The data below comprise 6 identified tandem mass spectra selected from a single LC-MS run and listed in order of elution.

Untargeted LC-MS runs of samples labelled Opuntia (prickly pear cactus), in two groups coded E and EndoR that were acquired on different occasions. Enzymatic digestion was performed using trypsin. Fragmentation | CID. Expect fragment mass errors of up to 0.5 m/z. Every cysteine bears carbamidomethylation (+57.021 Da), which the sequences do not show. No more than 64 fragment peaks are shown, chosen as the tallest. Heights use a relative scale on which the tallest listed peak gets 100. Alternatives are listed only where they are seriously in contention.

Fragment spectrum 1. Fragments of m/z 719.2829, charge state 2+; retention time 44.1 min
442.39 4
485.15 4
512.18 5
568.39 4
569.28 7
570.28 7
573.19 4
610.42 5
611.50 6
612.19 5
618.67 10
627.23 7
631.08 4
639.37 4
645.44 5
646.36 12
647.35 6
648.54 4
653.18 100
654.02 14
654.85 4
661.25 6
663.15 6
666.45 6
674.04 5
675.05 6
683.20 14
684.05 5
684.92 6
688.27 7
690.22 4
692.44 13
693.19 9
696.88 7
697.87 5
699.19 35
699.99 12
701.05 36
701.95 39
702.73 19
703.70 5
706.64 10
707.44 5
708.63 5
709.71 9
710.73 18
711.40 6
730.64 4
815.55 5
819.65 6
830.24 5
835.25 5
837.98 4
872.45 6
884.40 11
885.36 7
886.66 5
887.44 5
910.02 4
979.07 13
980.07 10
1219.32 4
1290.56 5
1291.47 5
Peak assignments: 485.15 -> b4; 830.24 -> b7; 1219.32 -> b10; 1290.56 -> b11; 1291.47 -> b11 13C
Best match: IEEIDDDEEMAE [fairly confident, 90%]

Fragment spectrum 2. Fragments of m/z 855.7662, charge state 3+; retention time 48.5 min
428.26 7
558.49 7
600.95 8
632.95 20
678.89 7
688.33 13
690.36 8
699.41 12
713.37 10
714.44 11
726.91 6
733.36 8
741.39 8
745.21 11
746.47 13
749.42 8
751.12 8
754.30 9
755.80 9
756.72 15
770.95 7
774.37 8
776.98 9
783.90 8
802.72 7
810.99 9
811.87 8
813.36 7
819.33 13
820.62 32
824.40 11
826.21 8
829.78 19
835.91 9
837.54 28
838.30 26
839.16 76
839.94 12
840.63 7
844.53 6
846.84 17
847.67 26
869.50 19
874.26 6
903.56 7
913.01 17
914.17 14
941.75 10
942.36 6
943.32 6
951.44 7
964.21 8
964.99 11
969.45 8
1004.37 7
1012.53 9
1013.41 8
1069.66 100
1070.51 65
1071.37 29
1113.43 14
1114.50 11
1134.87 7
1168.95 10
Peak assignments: 428.26 -> b4; 558.49 -> y6; 632.95 -> y14^2; 713.37 -> a7 or y22^3; 741.39 -> b7; 754.30 -> y16^2; 810.99 -> y17^2; 837.54 -> y10-17; 913.01 -> y19^2; 951.44 -> y11-18; 1069.66 -> y22^2; 1168.95 -> y24^2
Best match: DLAQPSEGFIDKPPTDGPAAPAAATK [fairly confident, 90%]

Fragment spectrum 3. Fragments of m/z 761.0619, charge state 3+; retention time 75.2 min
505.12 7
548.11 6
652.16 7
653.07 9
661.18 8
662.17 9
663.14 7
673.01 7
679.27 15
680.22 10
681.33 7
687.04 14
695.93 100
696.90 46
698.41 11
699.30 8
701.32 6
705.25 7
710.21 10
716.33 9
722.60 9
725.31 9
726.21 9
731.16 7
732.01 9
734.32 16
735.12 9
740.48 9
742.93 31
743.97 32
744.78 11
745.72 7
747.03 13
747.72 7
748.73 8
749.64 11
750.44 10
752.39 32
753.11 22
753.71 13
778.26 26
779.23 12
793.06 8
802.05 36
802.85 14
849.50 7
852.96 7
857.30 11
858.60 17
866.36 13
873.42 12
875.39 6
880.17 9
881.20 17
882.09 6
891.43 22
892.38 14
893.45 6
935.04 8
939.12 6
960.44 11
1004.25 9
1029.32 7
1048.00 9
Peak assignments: 548.11 -> b5-18; 652.16 -> y6; 661.18 -> b6-18; 679.27 -> b6; 695.93 -> y15^2; 752.39 -> y16^2; 753.11 -> y7; 778.26 -> b7; 779.23 -> b7 13C; 802.05 -> y17^2; 858.60 -> y18^2; 873.42 -> b8-18; 881.20 -> y8; 882.09 -> y8 13C; 891.43 -> b8; 892.38 -> b8 13C; 960.44 -> a9 or b20^2
Best match: SSYDLIVLPGGLGGAQTFAASEK [fairly confident, 90%]

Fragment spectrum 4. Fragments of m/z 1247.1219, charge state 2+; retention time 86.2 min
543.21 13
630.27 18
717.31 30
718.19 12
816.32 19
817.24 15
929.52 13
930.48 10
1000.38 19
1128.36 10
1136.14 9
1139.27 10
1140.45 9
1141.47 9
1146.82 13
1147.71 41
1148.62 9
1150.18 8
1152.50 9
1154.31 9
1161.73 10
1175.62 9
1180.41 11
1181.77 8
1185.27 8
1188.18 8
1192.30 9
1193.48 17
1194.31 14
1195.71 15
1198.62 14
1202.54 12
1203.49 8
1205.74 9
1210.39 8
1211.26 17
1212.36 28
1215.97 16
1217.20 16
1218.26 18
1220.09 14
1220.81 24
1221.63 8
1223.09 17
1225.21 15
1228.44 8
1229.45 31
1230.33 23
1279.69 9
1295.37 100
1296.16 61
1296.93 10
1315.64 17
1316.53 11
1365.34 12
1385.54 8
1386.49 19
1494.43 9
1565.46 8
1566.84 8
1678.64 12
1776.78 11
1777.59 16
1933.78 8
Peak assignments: 543.21 -> y5; 630.27 -> y6; 717.31 -> y7; 718.19 -> y7 13C; 816.32 -> y8; 929.52 -> y9; 1000.38 -> y10; 1128.36 -> y11; 1365.34 -> b11; 1385.54 -> y13; 1776.78 -> b15; 1933.78 -> b17-17
Best match: ITQQEFTEMAWQAIVSSPEVAK [fairly confident, 90%]

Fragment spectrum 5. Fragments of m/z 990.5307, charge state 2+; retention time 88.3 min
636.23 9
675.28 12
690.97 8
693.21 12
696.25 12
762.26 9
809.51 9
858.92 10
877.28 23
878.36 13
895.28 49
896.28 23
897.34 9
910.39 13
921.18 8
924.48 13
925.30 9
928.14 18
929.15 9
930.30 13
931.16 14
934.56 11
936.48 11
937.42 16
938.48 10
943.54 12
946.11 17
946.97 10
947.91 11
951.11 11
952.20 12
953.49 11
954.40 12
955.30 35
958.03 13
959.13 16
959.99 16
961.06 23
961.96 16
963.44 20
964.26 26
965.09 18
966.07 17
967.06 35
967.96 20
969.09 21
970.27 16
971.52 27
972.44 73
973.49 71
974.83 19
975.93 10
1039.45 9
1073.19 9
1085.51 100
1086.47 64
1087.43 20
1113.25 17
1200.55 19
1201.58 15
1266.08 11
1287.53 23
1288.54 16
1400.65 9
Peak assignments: 636.23 -> y6; 675.28 -> b6-18; 693.21 -> b6; 762.26 -> b7-18; 877.28 -> b8-18; 878.36 -> b8-18 13C; 895.28 -> b8; 896.28 -> b8 13C; 1085.51 -> y11; 1086.47 -> y11 13C; 1200.55 -> y12; 1201.58 -> y12 13C; 1287.53 -> y13; 1288.54 -> y13 13C; 1400.65 -> y14
Best match: YTIAMLSDPPAALSVVFGK [fairly confident, 90%]

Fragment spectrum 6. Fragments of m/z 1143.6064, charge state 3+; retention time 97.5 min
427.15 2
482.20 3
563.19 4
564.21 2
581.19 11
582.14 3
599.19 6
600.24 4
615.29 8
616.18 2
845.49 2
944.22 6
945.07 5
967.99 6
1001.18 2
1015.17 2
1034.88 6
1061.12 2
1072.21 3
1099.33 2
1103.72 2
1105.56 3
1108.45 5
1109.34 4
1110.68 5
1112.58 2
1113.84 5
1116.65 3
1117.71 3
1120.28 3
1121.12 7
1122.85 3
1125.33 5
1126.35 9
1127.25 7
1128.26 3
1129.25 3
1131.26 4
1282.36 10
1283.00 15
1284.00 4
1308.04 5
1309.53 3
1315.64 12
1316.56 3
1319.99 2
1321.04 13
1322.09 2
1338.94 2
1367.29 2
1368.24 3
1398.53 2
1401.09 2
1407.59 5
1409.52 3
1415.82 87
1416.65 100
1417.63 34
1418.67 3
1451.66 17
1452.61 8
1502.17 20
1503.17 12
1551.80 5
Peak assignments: 427.15 -> b4; 581.19 -> b6-18; 582.14 -> b6-18 13C; 1015.17 -> y18^2; 1131.26 -> b22^2; 1282.36 -> y23^2; 1338.94 -> y24^2; 1367.29 -> y25^2; 1398.53 -> y12; 1415.82 -> y26^2; 1451.66 -> y27^2; 1502.17 -> y28^2
Best match: TLLVTAPGLGQYVSGAILFEETLYQSTTDGKR [fairly confident, 90%]